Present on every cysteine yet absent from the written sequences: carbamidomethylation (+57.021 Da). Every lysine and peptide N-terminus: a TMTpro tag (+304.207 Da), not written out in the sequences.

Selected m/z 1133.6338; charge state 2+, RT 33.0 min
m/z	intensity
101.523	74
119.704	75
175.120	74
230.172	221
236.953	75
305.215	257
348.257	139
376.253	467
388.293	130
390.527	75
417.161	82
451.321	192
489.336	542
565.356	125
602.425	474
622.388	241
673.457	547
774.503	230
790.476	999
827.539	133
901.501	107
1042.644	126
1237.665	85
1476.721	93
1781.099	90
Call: ALLATASQCQQPAGNK - 0.99
Modifications: only the fixed ones
Molecular formula: C84[13C]14H166N24[15N]4O30S
Theoretical neutral mass: 2265.2396 Da
Matched intensity: 79%
Backbone bonds with an ion: 9 of 15
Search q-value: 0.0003
Source protein: Adenylyl cyclase-associated protein 1 (Cap1, P40124)
Species: Mus musculus
Stretches of unproven order: A6-Q11, P12-A13
Interpreted peaks: 305.215 cleaved tag; 348.257 a1; 376.253 b1; 451.321 y1; 489.336 b2; 565.356 y2; 602.425 b3; 622.388 y3; 673.457 b4; 774.503 b5; 790.476 y5; 827.539 b6-H2O; 901.501 y6-NH3

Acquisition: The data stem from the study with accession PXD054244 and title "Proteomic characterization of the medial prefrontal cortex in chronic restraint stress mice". The specimen is from Mus musculus. The sample: material: medial prefrontal cortex. Proteolysis was carried out with trypsin. Acquisition instrument: Orbitrap Fusion Lumos.